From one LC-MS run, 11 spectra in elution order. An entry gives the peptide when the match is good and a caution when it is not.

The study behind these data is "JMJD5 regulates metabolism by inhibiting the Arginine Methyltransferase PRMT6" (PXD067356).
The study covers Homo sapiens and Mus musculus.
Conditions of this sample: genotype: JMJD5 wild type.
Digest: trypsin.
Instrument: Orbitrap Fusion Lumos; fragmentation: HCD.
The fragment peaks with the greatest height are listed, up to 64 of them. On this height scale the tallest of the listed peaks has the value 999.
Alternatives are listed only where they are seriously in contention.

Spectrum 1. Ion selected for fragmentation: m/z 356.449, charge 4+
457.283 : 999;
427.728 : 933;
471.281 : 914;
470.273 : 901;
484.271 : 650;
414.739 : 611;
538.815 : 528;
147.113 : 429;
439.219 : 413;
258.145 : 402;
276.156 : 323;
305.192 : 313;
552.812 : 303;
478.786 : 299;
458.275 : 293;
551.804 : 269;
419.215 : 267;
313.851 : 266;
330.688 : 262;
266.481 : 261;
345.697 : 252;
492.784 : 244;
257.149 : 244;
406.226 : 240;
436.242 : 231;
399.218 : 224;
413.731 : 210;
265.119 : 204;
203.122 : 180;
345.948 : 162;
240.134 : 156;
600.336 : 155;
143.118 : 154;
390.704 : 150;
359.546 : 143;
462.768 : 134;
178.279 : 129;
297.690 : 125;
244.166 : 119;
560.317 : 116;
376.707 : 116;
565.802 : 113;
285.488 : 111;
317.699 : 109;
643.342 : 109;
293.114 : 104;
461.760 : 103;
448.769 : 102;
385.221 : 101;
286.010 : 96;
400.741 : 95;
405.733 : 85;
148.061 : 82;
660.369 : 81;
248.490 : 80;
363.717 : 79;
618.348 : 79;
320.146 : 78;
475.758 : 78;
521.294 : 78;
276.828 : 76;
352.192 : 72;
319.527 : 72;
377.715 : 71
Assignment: (+43.01)-HRLARHGLYEK
ID confidence: likely
Next best: none
Precursor neutral mass: 1421.767 Da
Identified fragments:
147.113 y1
276.156 y2
439.219 y3
521.294 b4
436.242 b7^2+
492.784 b8^2+
258.145 y2-18
320.146 b2-17
660.369 b5-17
330.688 b5-17^2+
399.218 b6-17^2+
427.728 b7-17^2+
484.271 b8-17^2+
565.802 b9-17^2+
352.192 p-17^4+

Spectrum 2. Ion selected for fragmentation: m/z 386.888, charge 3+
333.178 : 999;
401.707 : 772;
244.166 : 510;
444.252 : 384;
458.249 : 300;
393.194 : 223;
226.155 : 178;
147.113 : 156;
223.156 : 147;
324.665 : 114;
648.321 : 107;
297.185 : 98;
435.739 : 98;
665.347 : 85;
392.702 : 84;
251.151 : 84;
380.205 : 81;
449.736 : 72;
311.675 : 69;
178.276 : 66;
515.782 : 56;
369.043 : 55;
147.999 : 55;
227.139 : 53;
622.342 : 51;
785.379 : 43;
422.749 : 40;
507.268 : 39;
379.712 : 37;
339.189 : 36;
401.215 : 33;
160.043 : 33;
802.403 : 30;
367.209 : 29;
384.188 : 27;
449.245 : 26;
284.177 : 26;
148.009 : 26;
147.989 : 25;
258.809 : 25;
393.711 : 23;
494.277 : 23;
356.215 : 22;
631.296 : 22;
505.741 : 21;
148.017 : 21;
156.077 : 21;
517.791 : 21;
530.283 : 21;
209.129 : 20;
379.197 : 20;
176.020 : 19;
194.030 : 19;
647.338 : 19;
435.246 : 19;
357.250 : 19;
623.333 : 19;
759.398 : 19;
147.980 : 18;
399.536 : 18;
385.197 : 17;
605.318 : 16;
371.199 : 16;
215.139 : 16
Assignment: (+43.01)-RRPPDHIPK
ID confidence: likely
Next best: none
Precursor neutral mass: 1157.642 Da
Identified fragments:
147.113 y1
244.166 y2
357.250 y3
356.215 b2
227.139 b3^2+
665.347 b5
333.178 b5^2+
802.403 b6
401.707 b6^2+
458.249 b7^2+
226.155 y2-18
393.711 y7-17^2+
339.189 b2-17
647.338 b5-18
648.321 b5-17
324.665 b5-17^2+
785.379 b6-17
392.702 b6-18^2+
393.194 b6-17^2+
449.245 b7-18^2+
449.736 b7-17^2+
223.156 internal HI-28
251.151 internal HI

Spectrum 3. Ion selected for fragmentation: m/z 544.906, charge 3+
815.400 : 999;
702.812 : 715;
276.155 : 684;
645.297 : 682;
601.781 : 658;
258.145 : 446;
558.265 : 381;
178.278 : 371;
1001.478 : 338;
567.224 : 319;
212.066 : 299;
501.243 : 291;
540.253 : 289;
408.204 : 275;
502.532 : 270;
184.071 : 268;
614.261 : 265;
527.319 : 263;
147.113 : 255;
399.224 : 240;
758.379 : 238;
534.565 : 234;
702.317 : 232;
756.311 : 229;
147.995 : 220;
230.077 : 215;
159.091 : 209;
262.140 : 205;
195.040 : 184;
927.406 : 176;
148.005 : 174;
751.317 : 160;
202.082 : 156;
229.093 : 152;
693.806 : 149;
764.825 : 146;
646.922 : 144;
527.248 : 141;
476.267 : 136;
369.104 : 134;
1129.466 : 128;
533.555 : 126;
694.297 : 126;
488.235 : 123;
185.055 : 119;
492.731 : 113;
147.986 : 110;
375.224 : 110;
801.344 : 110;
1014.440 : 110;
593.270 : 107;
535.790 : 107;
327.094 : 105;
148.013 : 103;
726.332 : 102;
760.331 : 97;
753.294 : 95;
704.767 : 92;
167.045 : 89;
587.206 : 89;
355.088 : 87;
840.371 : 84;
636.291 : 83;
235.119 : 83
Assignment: NNN(+0.98)SSNWGGGRPDEK
ID confidence: very likely
Next best: N(+0.98)NNSSNWGGGRPDEK - long shot; NN(+0.98)NSSNWGGGRPDEK - long shot
PTMs: deamidation on N3 | From protein: Trinucleotide repeat-containing gene 6B protein (TNRC6B, Q9UPQ9) | Residues: 703-717 | Protein's organism: Homo sapiens | Precursor neutral mass: 1631.696 Da
Identified fragments (best match):
147.113 y1
276.155 y2
488.235 y4
758.379 y7
815.400 y8
408.204 y8^2+
1001.478 y9
501.243 y9^2+
558.265 y10^2+
601.781 y11^2+
645.297 y12^2+
702.812 y13^2+
229.093 b2
258.145 y2-18
492.731 y9-17^2+
593.270 y11-17^2+
636.291 y12-18^2+
693.806 y13-18^2+
694.297 y13-17^2+
751.317 y14-17^2+
212.066 b2-17
327.094 b3-17
184.071 internal SN-18
202.082 internal SN
230.077 internal NN(+0.98)
159.091 imm. W

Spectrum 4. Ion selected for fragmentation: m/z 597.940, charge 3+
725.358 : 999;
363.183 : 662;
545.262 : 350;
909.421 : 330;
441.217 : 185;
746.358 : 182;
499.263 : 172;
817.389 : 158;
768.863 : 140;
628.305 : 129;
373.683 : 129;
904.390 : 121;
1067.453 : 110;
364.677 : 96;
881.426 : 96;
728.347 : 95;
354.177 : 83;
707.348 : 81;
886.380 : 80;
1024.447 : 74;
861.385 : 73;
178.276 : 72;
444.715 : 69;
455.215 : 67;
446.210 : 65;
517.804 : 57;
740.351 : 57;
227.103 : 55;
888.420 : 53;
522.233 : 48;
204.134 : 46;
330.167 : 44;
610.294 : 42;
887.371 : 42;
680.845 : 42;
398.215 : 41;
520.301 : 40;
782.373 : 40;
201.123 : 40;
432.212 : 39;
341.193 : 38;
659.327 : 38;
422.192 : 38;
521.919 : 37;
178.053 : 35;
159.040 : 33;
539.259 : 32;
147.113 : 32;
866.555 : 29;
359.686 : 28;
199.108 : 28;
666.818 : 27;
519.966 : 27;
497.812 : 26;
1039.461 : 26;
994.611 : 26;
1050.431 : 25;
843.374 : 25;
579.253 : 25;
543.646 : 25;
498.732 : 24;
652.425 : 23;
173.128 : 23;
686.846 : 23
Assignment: (+43.01)-DPGFRNSSYPETGHGK
ID confidence: very likely
Next best: none
PTMs: carbamylation on the N-terminus | Precursor neutral mass: 1790.798 Da
Identified fragments:
147.113 y1
204.134 y2
341.193 y3
398.215 y4
499.263 y5
628.305 y6
725.358 y7
363.183 y7^2+
888.420 y8
444.715 y8^2+
666.818 y12^2+
740.351 y13^2+
768.863 y14^2+
817.389 y15^2+
545.262 y15^3+
159.040 b1
904.390 b8
1067.453 b9
610.294 y6-18
707.348 y7-18
354.177 y7-18^2+
886.380 b8-18
887.371 b8-17
1050.431 b9-17
1039.461 a9
199.108 internal PE-28
227.103 internal PE
522.233 internal PETGH
579.253 internal PETGHG
659.327 internal PGFRNS

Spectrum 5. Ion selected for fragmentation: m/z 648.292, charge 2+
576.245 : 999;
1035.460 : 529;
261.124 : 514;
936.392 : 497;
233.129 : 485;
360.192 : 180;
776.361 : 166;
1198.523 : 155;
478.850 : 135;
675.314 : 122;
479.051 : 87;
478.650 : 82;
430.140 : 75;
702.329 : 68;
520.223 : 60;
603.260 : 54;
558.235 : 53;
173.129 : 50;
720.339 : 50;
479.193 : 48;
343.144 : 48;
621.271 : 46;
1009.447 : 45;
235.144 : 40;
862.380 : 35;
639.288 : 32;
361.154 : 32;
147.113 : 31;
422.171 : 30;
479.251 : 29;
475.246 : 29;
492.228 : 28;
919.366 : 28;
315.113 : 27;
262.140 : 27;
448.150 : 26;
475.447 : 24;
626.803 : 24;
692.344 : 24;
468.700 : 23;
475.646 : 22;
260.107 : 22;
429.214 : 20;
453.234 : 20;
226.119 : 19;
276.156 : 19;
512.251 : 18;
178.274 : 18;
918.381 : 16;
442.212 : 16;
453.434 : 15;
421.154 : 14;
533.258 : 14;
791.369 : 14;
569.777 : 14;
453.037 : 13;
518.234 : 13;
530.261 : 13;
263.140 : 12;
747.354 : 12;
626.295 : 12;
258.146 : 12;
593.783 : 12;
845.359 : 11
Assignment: PYVC(+57.02)TVPGC(+57.02)DK
ID confidence: near certain
Next best: none
PTMs: carbamidomethylation on C4 and carbamidomethylation on C9 | Precursor neutral mass: 1294.569 Da
Identified fragments:
147.113 y1
262.140 y2
422.171 y3
479.193 y4
576.245 y5
675.314 y6
776.361 y7
936.392 y8
468.700 y8^2+
1035.460 y9
518.234 y9^2+
1198.523 y10
261.124 b2
360.192 b3
520.223 b4
621.271 b5
720.339 b6
558.235 y5-18
918.381 y8-18
919.366 y8-17
603.260 b5-18
702.329 b6-18
233.129 a2
492.228 a4
692.344 a6
639.288 p-18^2+
235.144 internal YV-28
260.107 internal VC(+57.02)
263.140 internal YV
315.113 internal PGC(+57.02)
343.144 internal VC(+57.02)T-18
361.154 internal VC(+57.02)T
430.140 internal PGC(+57.02)D

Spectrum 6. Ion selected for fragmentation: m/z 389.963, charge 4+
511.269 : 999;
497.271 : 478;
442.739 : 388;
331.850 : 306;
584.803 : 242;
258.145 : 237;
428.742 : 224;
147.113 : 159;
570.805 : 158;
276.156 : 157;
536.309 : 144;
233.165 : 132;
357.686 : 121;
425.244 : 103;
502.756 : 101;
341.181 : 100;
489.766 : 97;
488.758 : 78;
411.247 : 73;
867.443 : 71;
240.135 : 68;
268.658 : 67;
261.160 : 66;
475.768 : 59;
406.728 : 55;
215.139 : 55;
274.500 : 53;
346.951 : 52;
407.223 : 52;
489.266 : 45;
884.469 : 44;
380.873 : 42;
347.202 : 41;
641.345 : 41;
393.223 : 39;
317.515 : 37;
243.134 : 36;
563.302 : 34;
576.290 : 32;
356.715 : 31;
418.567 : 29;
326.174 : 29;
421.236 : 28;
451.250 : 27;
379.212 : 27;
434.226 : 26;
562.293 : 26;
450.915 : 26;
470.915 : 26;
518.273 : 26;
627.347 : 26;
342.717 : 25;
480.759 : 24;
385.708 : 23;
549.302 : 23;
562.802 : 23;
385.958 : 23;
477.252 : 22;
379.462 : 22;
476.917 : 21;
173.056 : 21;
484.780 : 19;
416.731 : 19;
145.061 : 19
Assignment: (+43.01)-EQRTRVAHFLEK
ID confidence: very likely
Next best: none
PTMs: carbamylation on the N-terminus | Precursor neutral mass: 1555.823 Da
Identified fragments:
147.113 y1
276.156 y2
536.309 y4
268.658 y4^2+
346.951 y11^4+
173.056 b1
357.686 b5^2+
407.223 b6^2+
884.469 b7
442.739 b7^2+
511.269 b8^2+
341.181 b8^3+
584.803 b9^2+
641.345 b10^2+
470.915 b11^3+
258.145 y2-18
867.443 b7-17
434.226 b7-17^2+
502.756 b8-17^2+
576.290 b9-17^2+
145.061 a1
385.708 p-17^4+
215.139 internal LE-28
233.165 internal FL-28
243.134 internal LE
261.160 internal FL
347.202 y11^4+ 13C
385.958 p-17^4+ 13C

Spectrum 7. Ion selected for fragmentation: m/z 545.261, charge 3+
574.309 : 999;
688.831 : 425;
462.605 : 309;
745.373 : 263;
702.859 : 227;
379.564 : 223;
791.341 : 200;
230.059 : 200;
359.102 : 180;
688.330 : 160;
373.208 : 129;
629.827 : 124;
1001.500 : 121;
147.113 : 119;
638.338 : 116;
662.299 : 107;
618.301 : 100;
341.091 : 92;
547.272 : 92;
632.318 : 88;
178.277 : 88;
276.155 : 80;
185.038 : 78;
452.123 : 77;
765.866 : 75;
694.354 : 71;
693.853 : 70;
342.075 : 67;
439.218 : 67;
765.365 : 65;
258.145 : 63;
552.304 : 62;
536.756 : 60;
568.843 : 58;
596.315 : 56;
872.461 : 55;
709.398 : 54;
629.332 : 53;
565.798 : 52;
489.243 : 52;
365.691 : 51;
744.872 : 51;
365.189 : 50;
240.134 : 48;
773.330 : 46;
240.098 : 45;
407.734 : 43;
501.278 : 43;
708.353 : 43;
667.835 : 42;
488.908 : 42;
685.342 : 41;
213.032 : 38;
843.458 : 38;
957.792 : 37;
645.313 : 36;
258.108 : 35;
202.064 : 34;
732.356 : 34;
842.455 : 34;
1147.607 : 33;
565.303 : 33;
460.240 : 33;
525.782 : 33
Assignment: GSISRMPIEDSSPEK selected as M+1
ID confidence: very likely
Next best: none
PTMs: none | From protein: Nuclear receptor corepressor 1 (NCOR1, O75376) | Residues: 1185-1199 | Protein's organism: Homo sapiens | Precursor neutral mass: 1632.761 Da (M+1 peak)
Identified fragments:
147.113 y1
276.155 y2
373.208 y3
460.240 y4
547.272 y5
662.299 y6
791.341 y7
688.330 y12^2+
744.872 y13^2+
258.145 b3
501.278 b5
632.318 b6
365.189 b7^2+
842.455 b8
773.330 y7-18
240.134 b3-18
365.691 b7^2+ 13C
688.831 y12^2+ 13C
745.373 y13^2+ 13C
843.458 b8 13C

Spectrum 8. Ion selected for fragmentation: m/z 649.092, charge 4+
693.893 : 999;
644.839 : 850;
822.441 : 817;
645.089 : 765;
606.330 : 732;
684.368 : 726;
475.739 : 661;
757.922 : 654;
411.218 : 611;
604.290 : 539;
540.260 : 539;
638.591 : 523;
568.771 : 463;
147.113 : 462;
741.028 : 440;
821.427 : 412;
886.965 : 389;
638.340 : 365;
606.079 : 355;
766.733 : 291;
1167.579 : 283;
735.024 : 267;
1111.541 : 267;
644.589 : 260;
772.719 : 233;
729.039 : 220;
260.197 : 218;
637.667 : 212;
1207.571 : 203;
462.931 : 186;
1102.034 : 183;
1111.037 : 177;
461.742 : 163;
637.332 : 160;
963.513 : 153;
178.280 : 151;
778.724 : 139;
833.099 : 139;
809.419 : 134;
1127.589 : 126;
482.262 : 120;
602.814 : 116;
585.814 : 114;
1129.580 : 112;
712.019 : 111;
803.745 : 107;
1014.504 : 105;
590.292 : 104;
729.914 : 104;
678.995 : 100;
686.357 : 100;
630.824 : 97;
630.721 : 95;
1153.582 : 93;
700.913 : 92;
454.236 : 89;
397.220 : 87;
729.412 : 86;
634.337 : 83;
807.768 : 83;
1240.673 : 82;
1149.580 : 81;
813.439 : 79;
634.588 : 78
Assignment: (+43.01)-EIRLEHEEGAPC(+57.02)TAIREVSLLK
ID confidence: toss-up
Next best: none
Precursor neutral mass: 2592.339 Da
Identified fragments:
147.113 y1
260.197 y2
693.893 y12^2+
462.931 y12^3+
729.412 y13^2+
757.922 y14^2+
822.441 y15^2+
886.965 y16^2+
637.332 y17^3+
807.768 y21^3+
606.079 y21^4+
684.368 b5
821.427 b6
411.218 b6^2+
475.739 b7^2+
540.260 b8^2+
568.771 b9^2+
1207.571 b10
604.290 b10^2+
678.995 b17^3+
712.019 b18^3+
1111.037 b19^2+
741.028 b19^3+
1167.579 b20^2+
778.724 b20^3+
813.439 y15-18^2+
1102.034 b19-18^2+
644.589 p-18^4+
644.839 p-17^4+
606.330 y21^4+ 13C
637.667 y17^3+ 13C
645.089 p-17^4+ 13C
729.914 y13^2+ 13C
1111.541 b19^2+ 13C

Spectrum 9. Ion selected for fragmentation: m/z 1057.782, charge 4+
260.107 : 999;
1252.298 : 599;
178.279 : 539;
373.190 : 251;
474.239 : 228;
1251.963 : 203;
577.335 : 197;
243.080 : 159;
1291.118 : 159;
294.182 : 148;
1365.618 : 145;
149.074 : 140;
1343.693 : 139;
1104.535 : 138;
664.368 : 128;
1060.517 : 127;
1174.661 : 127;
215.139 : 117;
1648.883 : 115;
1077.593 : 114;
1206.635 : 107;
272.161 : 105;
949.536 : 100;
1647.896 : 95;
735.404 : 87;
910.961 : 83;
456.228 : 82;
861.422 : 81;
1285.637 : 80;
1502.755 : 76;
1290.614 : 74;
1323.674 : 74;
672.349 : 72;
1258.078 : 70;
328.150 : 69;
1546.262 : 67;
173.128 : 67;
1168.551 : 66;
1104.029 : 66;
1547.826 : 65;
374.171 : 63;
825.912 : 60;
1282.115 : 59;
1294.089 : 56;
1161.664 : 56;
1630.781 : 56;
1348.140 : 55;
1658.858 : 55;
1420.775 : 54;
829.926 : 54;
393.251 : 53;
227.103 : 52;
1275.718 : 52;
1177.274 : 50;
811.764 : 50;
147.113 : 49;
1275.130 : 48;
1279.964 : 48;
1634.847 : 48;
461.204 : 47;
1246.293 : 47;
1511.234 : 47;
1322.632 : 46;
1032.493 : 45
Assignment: MQITPETPGRIPVLNPFESPSDYSNLHEQTLASPSVFK selected as M+1
ID confidence: very likely
Next best: MQITPETPGRIPVLN(+0.98)PFESPSDYSNLHEQTLASPSVFK - long shot
PTMs: none | From protein: Protein aurora borealis (BORA, Q6PGQ7) | Residues: 9-46 | Protein's organism: Homo sapiens | Precursor neutral mass: 4227.099 Da (M+1 peak)
Identified fragments (best match):
147.113 y1
294.182 y2
393.251 y3
577.335 y5
664.368 y6
735.404 y7
949.536 y9
1077.593 y10
1206.635 y11
1343.693 y12
672.349 y12^2+
910.961 y16^2+
1060.517 y19^2+
1104.029 y20^2+
1168.551 y21^2+
1290.614 y23^2+
1251.963 y34^3+
260.107 b2
373.190 b3
474.239 b4
1420.775 b13
1647.896 b15
1285.637 b23^2+
1511.234 b27^2+
1282.115 y23-17^2+
243.080 b2-17
456.228 b4-18
1630.781 b29-18^2+
215.139 internal IT
227.103 internal PE
272.161 internal LAS
328.150 internal TPE
374.171 internal PFE
461.204 internal PFES
1104.535 y20^2+ 13C
1252.298 y34^3+ 13C
1291.118 y23^2+ 13C

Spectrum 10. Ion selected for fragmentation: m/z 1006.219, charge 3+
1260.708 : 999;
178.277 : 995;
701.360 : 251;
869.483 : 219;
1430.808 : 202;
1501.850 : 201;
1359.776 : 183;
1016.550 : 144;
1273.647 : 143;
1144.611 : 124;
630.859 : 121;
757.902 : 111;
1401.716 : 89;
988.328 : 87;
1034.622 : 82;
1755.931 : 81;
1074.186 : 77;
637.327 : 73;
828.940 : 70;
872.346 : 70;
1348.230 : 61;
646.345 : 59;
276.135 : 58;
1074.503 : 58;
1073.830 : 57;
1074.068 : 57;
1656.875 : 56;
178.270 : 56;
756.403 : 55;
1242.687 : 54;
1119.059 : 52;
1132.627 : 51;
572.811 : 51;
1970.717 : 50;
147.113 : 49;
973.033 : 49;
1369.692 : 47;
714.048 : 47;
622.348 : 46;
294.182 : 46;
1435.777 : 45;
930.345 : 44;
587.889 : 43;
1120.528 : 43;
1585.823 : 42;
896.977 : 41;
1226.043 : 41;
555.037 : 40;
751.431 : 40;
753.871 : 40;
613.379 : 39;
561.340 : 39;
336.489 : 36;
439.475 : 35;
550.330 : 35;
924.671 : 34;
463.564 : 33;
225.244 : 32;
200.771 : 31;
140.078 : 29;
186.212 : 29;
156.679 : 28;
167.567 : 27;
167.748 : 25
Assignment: VAATRQEIFQEQLAAVPEFRGLGPLFK selected as M+1
ID confidence: near certain
Next best: none
PTMs: none | From protein: Coatomer subunit gamma-1 (COPG1, Q9Y678) | Residues: 605-631 | Protein's organism: Homo sapiens | Precursor neutral mass: 3015.635 Da (M+1 peak)
Identified fragments:
147.113 y1
294.182 y2
561.340 y5
1034.622 y9
1260.708 y11
630.859 y11^2+
1359.776 y12
1430.808 y13
1501.850 y14
751.431 y14^2+
756.403 b7
869.483 b8
1016.550 b9
1144.611 b10
572.811 b10^2+
1273.647 b11
637.327 b11^2+
1401.716 b12
701.360 b12^2+
757.902 b13^2+
1585.823 b14
1656.875 b15
828.940 b15^2+
1755.931 b16
1242.687 y11-18
622.348 y11-17^2+
276.135 internal FQ

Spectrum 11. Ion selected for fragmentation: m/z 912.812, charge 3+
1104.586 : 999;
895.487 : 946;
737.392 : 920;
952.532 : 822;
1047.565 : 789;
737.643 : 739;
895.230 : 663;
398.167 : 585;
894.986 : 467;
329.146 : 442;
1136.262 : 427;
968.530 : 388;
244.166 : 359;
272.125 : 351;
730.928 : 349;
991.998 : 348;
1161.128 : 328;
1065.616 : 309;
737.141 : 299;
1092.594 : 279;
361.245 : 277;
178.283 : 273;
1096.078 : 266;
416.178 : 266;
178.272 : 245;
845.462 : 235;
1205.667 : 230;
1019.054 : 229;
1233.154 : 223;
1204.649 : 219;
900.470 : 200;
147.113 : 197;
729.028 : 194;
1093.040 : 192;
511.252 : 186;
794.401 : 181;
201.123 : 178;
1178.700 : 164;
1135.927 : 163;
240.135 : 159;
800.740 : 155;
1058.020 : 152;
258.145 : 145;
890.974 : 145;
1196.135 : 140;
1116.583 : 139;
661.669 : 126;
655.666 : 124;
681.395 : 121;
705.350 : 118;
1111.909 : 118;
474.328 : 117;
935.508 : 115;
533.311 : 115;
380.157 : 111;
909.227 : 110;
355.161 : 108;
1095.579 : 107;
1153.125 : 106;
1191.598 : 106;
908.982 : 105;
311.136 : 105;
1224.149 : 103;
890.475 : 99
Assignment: (+43.01)-DLGSLNGTFVNDVRIPEQTYITLK
ID confidence: likely
Next best: none
Precursor neutral mass: 2735.414 Da
Identified fragments:
147.113 y1
361.245 y3
474.328 y4
1092.594 y9
1205.667 y10
681.395 y11^2+
730.928 y12^2+
845.462 y14^2+
968.530 y16^2+
1019.054 y17^2+
1047.565 y18^2+
1104.586 y19^2+
1161.128 y20^2+
1204.649 y21^2+
1233.154 y22^2+
272.125 b2
329.146 b3
416.178 b4
1095.579 y19-18^2+
1096.078 y19-17^2+
1196.135 y21-17^2+
1224.149 y22-18^2+
311.136 b3-18
398.167 b4-18
511.252 b5-18
201.123 internal SL
240.135 internal LGS-18
258.145 internal LGS
355.161 internal PEQ